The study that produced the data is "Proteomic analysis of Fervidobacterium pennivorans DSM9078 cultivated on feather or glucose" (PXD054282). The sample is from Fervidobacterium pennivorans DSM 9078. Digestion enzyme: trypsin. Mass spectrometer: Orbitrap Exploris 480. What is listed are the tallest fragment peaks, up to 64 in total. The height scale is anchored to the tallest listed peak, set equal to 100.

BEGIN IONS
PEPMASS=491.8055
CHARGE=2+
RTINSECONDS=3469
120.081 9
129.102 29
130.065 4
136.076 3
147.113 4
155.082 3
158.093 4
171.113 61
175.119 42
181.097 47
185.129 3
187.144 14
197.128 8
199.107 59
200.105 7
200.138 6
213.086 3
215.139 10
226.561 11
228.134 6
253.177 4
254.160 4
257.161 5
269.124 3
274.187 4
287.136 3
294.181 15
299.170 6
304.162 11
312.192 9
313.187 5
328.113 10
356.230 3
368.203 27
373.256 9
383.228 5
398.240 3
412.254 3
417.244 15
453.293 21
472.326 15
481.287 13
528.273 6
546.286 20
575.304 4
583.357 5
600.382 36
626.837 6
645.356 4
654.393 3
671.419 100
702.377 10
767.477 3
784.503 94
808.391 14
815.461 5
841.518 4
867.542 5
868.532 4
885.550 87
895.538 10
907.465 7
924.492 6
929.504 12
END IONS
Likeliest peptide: PTIAQVVVR 99%
Modifications: none
Error: -0.7 ppm
Explained intensity: 71%
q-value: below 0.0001
Source protein: Zn-dependent protease-like protein (Ferpe_1909, H9UEL5)
Observed mass: 981.596 Da
Peptide ends: one end was not made by the enzyme
Order not shown by the fragments: none
Annotation: 175.119 y1, 274.187 y2, 373.256 y3, 472.326 y4, 600.382 y5, 671.419 y6, 784.503 y7, 885.550 y8, 199.107 b2, 312.192 b3, 383.228 b4, 158.093 y1-17, 257.161 y2-17, 356.230 y3-17, 583.357 y5-17, 654.393 y6-17, 767.477 y7-17, 867.542 y8-18, 868.532 y8-17, 181.097 b2-18, 294.181 b3-18, 171.113 a2, 185.129 int. IA, 187.144 int. TI-28, 197.128 int. TI-18, 200.105 int. AQ, 200.138 int. QV-28, 215.139 int. TI, 228.134 int. QV, 299.170 int. AQV, 313.187 int. IAQ, 398.240 int. AQVV, 412.254 int. IAQV